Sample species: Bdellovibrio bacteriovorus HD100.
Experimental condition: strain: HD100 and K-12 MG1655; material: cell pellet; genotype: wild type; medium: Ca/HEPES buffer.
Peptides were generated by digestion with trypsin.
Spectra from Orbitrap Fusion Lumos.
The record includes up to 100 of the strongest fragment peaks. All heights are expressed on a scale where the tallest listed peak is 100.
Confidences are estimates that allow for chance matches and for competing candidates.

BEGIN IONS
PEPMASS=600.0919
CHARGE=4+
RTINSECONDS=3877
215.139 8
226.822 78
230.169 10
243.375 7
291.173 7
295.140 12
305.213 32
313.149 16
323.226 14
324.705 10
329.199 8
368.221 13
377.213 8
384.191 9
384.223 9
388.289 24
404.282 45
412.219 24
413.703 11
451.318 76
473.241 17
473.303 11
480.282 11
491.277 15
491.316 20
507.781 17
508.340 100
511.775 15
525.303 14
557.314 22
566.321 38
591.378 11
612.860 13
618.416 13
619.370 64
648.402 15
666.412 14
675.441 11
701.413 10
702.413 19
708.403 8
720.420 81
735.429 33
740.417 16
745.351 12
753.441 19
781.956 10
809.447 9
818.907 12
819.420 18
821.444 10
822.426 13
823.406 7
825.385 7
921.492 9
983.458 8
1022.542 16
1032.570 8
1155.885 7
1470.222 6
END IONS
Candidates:
- [+304.2071]-VSQTPTNVLITGESGTGK[+304.2071], 99%
Calculated monoisotopic mass: 2396.3408 Da
Share of listed intensity explained: 59%
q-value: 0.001
Taxon: Bdellovibrio bacteriovorus
Peak identities: int(IT) = 215.139; int(PTN-H2O) = 295.140; cleaved tag = 305.213; int(PTN) = 313.149; y4-H2O++ = 324.705; y5-H2O++ = 368.221; b1 = 404.282; int(PTNV) = 412.219; y1 = 451.318; b2-H2O = 473.303; b2 = 491.316; y2 = 508.340; y8-H2O++ = 511.775; int(PTNVL) = 525.303; a3 = 591.378; b3 = 619.370; y4-H2O = 648.402; y4 = 666.412; b4-H2O = 702.413; b4 = 720.420; y5-H2O = 735.429; y12++ = 740.417; y5 = 753.441; y7-H2O = 921.492; y8-H2O = 1022.542; b7 = 1032.570